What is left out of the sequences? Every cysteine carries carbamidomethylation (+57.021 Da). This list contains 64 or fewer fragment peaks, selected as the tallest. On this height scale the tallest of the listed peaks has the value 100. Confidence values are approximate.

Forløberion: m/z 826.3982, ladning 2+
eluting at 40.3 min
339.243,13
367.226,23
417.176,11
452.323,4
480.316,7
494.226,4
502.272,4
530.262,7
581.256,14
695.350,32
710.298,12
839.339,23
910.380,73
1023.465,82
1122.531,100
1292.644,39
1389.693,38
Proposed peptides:
* DFPGIVIAEESEW[Dioxidation]K 85%
Elemental formula: C75H110N16O26
Theoretical neutral mass: 1650.7777 Da
Error: +2.5 ppm
Cleavages seen: 10 of 13
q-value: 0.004
Order not fixed by the main ion series: D1-F2, E12-K14
Ions assigned:
339.243,13 <none>
367.226,23 <none>
417.176,11 <b(4)>
452.323,4 <none>
480.316,7 <internal-PGIVI>
494.226,4 <y(3)>
502.272,4 <none>
530.262,7 <b(5)>
581.256,14 <y(4)>
695.350,32 <y(12)²⁺>
710.298,12 <y(5)>
839.339,23 <y(6)>
910.380,73 <y(7)>
1023.465,82 <y(8)>
1122.531,100 <y(9)>
1292.644,39 <y(11)>
1389.693,38 <y(12)>

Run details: The sample material stems from Arabidopsis thaliana. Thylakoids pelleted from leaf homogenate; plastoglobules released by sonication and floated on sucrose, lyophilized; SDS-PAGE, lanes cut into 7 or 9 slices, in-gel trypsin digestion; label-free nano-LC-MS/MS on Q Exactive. Conditions of this sample: strain: Col-0; time: 2.5 weeks growth; medium: soil, 16 hour photoperiod. The sample was digested using trypsin. Mass spectrometer used: Q Exactive.